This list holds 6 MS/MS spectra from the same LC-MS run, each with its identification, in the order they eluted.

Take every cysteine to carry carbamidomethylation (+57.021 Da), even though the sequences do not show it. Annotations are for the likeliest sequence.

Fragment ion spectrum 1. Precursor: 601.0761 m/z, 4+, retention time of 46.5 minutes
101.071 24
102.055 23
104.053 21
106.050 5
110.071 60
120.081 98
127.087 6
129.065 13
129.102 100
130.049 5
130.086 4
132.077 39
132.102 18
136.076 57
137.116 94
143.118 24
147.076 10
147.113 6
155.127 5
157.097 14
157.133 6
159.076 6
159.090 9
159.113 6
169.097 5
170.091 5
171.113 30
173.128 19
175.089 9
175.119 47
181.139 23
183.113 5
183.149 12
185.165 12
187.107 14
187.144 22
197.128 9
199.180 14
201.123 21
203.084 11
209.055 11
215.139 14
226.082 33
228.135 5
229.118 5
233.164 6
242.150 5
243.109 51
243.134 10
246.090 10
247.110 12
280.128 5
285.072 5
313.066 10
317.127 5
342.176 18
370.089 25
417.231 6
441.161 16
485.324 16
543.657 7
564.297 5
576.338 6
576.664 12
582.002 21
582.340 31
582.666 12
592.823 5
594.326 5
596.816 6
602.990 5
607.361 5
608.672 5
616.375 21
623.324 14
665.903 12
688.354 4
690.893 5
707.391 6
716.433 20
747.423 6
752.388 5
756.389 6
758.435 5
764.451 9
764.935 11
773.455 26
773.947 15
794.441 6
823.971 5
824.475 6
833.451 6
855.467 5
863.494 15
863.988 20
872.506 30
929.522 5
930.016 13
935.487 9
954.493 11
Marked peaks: immonium Q at 101.071 | immonium M at 104.053 | immonium F at 120.081 | y3+++ at 130.086 | y1 at 175.119 | b2-NH3 at 226.082 | b2 at 243.109 | internal AMN at 317.127 | b3 at 342.176 | y8++ at 485.324 | y15+++ at 582.002 | y15+++ M+1 at 582.340 | prec-NH3++++ at 596.816 | y10-H2O++ at 607.361 | y10++ at 616.375 | y11++ at 665.903 | y12++ at 716.433 | y13-H2O++ at 764.451 | y13-NH3++ at 764.935 | y13++ at 773.455 | y14++ at 823.971 | y14++ M+1 at 824.475 | y15-H2O++ at 863.494 | y15-NH3++ at 863.988 | y15++ at 872.506 | y16++ at 929.522
Sequences that fit:
  NQVAMNPTNTVFDAKRLIGRR | 99%

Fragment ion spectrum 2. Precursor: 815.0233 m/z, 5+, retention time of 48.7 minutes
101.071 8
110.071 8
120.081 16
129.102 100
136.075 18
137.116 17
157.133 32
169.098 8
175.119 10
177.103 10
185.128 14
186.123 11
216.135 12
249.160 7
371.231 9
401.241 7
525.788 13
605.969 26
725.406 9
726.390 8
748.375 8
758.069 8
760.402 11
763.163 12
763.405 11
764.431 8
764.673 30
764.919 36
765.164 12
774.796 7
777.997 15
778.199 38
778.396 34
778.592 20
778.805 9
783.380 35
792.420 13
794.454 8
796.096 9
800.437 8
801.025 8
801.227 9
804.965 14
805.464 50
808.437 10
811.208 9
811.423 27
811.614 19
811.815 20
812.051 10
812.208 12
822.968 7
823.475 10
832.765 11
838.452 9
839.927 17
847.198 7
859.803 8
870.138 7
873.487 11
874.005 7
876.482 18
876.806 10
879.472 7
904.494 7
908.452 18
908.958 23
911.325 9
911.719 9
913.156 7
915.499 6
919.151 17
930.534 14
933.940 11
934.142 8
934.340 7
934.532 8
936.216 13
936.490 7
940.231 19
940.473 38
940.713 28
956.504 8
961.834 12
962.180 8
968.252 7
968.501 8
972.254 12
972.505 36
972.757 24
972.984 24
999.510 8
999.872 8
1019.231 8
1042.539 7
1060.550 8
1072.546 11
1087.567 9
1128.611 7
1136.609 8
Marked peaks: immonium Q at 101.071 | immonium H at 110.071 | immonium Y at 136.075 | a2 at 157.133 | y1 at 175.119 | b2 at 185.128 | internal LKE at 371.231 | y8++ at 525.788 | y15+++ at 605.969 | y6-H2O at 748.375 | y19+++ at 758.069 | y32^5 at 777.997 | y32^5 M+1 at 778.199 | y32^5 M+2 at 778.396 | y32^5 M+3 at 778.592 | y13++ at 783.380 | prec-H2O^5 at 811.208 | prec-NH3^5 at 811.423 | y21+++ at 838.452 | y14++ at 839.927 | y15++ at 908.452 | y15++ M+1 at 908.958 | y23+++ at 919.151 | y24+++ at 961.834 | y16++ at 972.505 | y17-NH3++ at 999.510 | y26+++ at 1042.539 | y18++ at 1072.546
Sequences that fit:
  ALKDEEKMELQEIQLKEAKHIAEEADRKYEEVAR via the M+1 peak | 90%

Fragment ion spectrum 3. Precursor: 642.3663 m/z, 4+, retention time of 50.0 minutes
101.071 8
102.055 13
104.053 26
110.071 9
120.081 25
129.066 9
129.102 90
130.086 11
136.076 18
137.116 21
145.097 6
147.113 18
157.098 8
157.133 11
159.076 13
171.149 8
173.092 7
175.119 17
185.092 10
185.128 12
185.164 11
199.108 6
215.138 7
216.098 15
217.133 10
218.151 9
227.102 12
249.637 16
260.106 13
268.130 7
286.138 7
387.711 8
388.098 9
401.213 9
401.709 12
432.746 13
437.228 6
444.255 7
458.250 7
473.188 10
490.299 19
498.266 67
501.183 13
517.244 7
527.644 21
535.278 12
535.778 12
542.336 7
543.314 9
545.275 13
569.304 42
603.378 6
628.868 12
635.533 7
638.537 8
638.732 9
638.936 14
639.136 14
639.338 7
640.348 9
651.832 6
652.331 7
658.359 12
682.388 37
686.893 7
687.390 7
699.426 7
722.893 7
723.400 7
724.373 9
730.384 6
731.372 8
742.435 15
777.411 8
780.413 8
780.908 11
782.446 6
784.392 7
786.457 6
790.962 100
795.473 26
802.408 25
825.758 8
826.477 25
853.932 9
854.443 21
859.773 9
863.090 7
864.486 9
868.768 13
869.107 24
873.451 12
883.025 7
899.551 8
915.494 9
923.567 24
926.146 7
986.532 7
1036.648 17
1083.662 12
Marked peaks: immonium Q at 101.071 | immonium E at 102.055 | immonium M at 104.053 | y1 at 175.119 | y4++ at 249.637 | b2 at 260.106 | internal PST-H2O at 268.130 | internal PST at 286.138 | y3 at 401.213 | b7++ at 401.709 | b8++ at 458.250 | y4 at 498.266 | b4 at 517.244 | y14+++ at 527.644 | internal PSTMK at 545.275 | y5 at 569.304 | internal PSTMKI at 658.359 | y6 at 682.388 | b6 at 731.372 | y13++ at 742.435 | y14-NH3++ at 782.446 | b7-H2O at 784.392 | y14++ at 790.962 | y7 at 795.473 | b7 at 802.408 | y15++ at 826.477 | y16++ at 883.025 | b8 at 915.494 | y8 at 923.567 | b9 at 986.532 | y9 at 1036.648
Sequences that fit:
  MQKEITALAPSTMKIKIIAPPER | 99%

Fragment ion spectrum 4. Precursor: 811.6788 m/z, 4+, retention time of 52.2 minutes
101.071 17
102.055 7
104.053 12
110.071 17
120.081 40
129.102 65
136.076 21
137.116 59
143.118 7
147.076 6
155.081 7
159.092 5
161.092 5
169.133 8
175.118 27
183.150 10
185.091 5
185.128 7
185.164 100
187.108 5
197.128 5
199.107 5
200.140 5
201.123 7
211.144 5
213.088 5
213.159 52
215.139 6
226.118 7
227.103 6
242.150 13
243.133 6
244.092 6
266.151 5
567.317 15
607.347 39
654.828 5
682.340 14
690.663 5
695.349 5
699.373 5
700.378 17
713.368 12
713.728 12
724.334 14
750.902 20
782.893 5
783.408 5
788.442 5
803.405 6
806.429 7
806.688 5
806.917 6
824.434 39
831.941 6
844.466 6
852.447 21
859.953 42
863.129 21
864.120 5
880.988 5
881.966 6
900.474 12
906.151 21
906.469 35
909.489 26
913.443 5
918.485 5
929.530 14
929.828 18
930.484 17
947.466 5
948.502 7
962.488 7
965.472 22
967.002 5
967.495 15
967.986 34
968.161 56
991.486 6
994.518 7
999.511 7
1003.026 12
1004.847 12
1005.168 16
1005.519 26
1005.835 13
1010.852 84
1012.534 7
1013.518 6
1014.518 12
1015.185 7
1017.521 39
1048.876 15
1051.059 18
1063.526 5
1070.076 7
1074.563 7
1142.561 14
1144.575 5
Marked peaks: immonium E at 102.055 | immonium M at 104.053 | immonium F at 120.081 | y1 at 175.118 | internal PS at 185.091 | a2 at 185.164 | internal SV at 187.108 | internal TP at 199.107 | internal AK at 200.140 | b2 at 213.159 | internal LE-CO at 215.139 | internal LE at 243.133 | internal EN at 244.092 | y11++ at 607.347 | b13-H2O++ at 654.828 | y13++ at 700.378 | b14++ at 713.368 | y14++ at 750.902 | prec-H2O++++ at 806.917 | y15++ at 824.434 | y16++ at 859.953 | y25+++ at 863.129 | y17-H2O++ at 900.474 | y26+++ at 906.151 | y17++ at 909.489 | y27+++ at 929.828 | y29+++ at 1010.852 | y20++ at 1051.059
Sequences that fit:
  VLENAEGARTTPSVVAFTADGERLVGMPAKR via the M+1 peak | 90%

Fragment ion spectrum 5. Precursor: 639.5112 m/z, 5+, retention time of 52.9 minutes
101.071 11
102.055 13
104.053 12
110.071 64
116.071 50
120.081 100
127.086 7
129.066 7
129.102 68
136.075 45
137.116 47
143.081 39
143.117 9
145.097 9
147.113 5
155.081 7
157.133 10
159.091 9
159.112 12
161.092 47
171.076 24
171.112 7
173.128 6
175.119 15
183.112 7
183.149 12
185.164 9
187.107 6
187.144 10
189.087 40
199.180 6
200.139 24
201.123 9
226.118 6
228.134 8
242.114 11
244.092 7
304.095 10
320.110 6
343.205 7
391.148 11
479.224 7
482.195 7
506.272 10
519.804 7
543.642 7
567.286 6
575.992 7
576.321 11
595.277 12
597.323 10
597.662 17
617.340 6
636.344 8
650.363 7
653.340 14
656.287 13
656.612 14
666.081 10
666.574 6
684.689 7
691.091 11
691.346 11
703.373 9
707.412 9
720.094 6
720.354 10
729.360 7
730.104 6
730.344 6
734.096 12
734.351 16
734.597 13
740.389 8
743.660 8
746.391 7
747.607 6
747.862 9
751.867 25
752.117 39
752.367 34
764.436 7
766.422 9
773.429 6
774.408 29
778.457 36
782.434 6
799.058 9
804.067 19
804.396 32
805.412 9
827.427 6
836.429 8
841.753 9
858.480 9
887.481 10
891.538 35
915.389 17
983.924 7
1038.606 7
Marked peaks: immonium E at 102.055 | immonium M at 104.053 | immonium H at 110.071 | immonium F at 120.081 | y1-H2O at 129.102 | y1 at 147.113 | a2 at 161.092 | b2-H2O at 171.076 | b2 at 189.087 | internal LGG at 228.134 | b3-H2O at 242.114 | internal AGD at 244.092 | y8++ at 519.804 | y14+++ at 597.323 | y14+++ M+1 at 597.662 | y10-H2O++ at 636.344 | y16+++ at 684.689 | y5 at 707.412 | y6 at 778.457 | y20+++ at 804.067 | y20+++ M+1 at 804.396 | y21+++ at 841.753 | y7 at 891.538 | y8 at 1038.606
Sequences that fit:
  STAGDTHLGGEDFDNRMVNHFIAEFKRK via the M+1 peak | 90%

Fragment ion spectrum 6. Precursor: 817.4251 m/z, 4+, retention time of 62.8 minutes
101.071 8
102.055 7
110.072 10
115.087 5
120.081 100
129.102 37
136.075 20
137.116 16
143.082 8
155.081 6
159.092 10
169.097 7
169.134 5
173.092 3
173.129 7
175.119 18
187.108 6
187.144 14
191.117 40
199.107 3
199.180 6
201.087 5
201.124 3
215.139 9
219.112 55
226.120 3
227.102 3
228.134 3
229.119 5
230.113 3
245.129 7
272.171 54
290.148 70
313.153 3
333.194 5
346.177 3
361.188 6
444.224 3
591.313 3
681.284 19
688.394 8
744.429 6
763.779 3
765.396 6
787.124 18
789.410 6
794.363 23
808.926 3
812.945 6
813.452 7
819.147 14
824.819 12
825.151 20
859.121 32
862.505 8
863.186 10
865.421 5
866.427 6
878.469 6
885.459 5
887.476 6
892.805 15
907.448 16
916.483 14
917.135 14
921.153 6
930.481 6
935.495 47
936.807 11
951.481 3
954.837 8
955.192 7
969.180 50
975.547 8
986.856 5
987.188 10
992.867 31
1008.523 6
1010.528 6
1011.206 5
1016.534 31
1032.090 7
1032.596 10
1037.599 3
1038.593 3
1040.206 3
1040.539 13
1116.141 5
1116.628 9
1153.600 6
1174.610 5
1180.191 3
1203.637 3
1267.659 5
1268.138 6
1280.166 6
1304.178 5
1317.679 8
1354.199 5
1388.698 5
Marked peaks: immonium Q at 101.071 | immonium E at 102.055 | internal AA-CO at 115.087 | immonium F at 120.081 | internal AA at 143.082 | internal PG at 155.081 | internal AT at 173.092 | y1 at 175.119 | a2 at 191.117 | internal TP at 199.107 | b2 at 219.112 | internal EP at 227.102 | internal ATG at 230.113 | y2 at 272.171 | b3 at 290.148 | a4 at 333.194 | internal FTP at 346.177 | b4 at 361.188 | b5-H2O at 444.224 | y20+++ at 765.396 | y13++ at 789.410 | y23+++ at 859.121 | y24+++ at 892.805 | y25+++ at 916.483 | y26+++ at 935.495 | y27+++ at 969.180 | y29+++ at 1016.534 | y30+++ at 1040.206 | y30+++ M+1 at 1040.539 | y21-NH3++ at 1174.610
Sequences that fit:
  FAAATGATPIAGRFTPGTFTNQIQAAFREPR via the M+1 peak | 90%

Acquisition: The sample originates from Homo sapiens. The study combines limited proteolysis with SILAC to find proteins whose conformation differs between the non-tumorigenic breast epithelial cell line MCF-10A and the breast cancer cell line MCF-7. Lysates from the two labelled cell lines were mixed and digested either with proteinase K then trypsin, or with trypsin alone. MCF-7 versus MCF-7 mixes served as a null control. Conditions of this sample: material: cell lysate; method: SILAC, Q Exactive; silac pair: MCF-10A vs MCF-7. enzyme=trypsin. Fragmentation technique: HCD.